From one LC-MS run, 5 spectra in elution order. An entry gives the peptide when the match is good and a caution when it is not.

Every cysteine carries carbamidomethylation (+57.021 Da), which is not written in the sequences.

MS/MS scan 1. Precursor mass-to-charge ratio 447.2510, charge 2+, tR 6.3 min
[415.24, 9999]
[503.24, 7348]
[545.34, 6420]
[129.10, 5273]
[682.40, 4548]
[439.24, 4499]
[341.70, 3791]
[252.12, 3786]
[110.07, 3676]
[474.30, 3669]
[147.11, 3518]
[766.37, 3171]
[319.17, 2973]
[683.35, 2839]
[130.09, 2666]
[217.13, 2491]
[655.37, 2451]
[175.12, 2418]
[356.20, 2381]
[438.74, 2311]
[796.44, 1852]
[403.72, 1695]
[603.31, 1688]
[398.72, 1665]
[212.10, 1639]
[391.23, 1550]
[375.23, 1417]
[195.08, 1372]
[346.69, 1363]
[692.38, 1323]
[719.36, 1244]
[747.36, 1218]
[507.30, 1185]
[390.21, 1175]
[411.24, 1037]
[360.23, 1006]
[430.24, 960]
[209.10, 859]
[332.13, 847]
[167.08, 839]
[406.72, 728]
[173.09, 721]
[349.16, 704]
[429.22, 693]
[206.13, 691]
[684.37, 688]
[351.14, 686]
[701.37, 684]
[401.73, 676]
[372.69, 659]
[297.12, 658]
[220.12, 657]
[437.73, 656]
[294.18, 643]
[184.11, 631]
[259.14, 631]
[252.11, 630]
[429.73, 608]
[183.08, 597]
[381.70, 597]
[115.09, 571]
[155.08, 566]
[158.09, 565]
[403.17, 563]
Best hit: none found

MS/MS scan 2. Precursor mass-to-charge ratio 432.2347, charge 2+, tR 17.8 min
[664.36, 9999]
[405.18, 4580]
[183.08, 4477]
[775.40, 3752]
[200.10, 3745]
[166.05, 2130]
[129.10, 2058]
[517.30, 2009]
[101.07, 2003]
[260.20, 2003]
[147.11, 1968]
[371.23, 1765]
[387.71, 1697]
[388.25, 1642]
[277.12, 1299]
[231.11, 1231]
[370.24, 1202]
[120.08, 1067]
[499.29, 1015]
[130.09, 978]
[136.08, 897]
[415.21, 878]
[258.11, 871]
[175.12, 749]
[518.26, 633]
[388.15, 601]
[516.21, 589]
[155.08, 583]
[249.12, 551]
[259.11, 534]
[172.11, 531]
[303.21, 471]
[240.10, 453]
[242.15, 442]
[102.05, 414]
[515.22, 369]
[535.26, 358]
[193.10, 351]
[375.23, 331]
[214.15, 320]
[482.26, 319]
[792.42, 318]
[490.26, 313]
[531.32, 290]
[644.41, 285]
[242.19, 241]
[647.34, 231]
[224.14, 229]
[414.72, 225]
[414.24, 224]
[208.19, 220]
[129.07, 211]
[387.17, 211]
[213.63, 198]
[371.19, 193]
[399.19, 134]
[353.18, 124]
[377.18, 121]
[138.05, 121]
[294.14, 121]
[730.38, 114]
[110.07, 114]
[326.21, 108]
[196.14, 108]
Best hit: AQFEQLK (prob. 95%)
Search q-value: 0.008
Fragment matches: 101.07 immonium Q | 102.05 immonium E | 120.08 immonium F | 129.10 y1-H2O | 130.09 y1-NH3 | 147.11 y1 | 172.11 a2 | 183.08 b2-NH3 | 200.10 b2 | 214.15 QL-CO internal | 240.10 EQ-H2O internal | 242.15 QL internal | 242.19 y2-H2O | 249.12 FE-CO internal | 258.11 EQ internal | 259.11 FE-H2O internal | 260.20 y2 | 277.12 FE internal | 353.18 EQL-H2O internal | 370.24 y3-H2O | 371.19 EQL internal | 371.23 y3-NH3 | 387.17 QFE-H2O internal | 387.71 y6-H2O^2 | 388.25 y3 | 405.18 QFE internal | 499.29 y4-H2O | 517.30 y4 | 518.26 FEQL internal | 647.34 y5-NH3 | 664.36 y5 | 775.40 y6-NH3 | 792.42 y6

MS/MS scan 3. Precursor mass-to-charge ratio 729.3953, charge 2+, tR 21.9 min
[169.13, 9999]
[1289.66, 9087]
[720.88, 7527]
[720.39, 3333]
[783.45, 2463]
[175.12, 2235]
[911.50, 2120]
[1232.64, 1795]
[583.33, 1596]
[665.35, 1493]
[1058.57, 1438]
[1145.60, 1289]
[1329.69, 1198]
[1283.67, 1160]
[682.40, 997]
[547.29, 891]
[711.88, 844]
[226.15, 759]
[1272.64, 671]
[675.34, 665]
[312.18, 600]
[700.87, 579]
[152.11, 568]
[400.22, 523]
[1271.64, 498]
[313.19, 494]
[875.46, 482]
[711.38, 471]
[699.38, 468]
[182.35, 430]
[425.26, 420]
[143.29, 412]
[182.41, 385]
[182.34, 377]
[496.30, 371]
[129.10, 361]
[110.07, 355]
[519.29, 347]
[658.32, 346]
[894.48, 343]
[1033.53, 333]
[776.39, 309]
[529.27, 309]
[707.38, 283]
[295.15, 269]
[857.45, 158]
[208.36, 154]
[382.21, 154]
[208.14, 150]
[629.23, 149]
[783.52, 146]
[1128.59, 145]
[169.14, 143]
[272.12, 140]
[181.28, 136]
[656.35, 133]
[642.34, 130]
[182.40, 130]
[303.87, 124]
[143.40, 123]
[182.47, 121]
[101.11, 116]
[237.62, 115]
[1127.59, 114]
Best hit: unknown

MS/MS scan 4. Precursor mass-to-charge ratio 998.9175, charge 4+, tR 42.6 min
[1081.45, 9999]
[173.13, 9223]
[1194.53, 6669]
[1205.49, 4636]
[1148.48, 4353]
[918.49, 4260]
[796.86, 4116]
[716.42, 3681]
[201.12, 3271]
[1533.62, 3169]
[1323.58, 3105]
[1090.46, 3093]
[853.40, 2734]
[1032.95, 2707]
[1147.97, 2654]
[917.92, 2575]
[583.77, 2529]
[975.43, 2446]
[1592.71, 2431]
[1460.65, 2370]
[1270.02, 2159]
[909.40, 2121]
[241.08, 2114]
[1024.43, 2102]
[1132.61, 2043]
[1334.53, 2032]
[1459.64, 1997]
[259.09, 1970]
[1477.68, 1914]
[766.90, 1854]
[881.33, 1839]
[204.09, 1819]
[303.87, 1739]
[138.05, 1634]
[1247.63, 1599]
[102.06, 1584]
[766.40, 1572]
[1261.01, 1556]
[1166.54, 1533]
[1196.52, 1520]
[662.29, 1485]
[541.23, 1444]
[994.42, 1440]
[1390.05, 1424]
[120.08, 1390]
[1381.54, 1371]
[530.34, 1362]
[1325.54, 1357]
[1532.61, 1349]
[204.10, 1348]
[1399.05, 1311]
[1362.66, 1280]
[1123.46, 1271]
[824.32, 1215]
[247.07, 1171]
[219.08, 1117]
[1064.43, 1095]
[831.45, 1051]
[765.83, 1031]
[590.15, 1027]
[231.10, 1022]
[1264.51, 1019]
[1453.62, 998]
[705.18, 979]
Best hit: unknown

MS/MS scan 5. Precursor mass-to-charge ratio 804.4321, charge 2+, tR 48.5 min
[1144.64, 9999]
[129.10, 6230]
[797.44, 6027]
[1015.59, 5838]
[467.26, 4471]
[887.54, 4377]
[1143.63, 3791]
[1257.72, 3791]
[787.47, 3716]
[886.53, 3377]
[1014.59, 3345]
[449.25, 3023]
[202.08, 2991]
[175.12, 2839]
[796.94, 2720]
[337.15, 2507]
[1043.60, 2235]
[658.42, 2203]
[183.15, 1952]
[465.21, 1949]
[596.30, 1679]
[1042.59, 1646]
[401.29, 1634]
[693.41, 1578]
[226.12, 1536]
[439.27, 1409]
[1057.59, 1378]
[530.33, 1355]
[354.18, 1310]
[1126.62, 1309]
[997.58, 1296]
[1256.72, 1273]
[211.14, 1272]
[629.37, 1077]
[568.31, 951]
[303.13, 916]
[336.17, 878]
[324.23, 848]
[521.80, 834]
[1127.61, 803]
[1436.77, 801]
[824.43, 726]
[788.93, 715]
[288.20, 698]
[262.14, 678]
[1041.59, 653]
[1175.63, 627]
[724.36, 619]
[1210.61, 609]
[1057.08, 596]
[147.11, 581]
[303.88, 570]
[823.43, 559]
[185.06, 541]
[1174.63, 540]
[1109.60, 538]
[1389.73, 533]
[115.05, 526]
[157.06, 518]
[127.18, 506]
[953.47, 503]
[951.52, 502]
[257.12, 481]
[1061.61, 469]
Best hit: unidentified

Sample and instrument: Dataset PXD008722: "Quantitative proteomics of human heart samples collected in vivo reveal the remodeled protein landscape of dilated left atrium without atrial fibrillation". Species: Homo sapiens. The sample: material: right atrium biopsy; clinical group: mitral valve regurgitation; fraction: 8. Digestion: trypsin. Fragmentation by HCD; spectra measured on Q Exactive.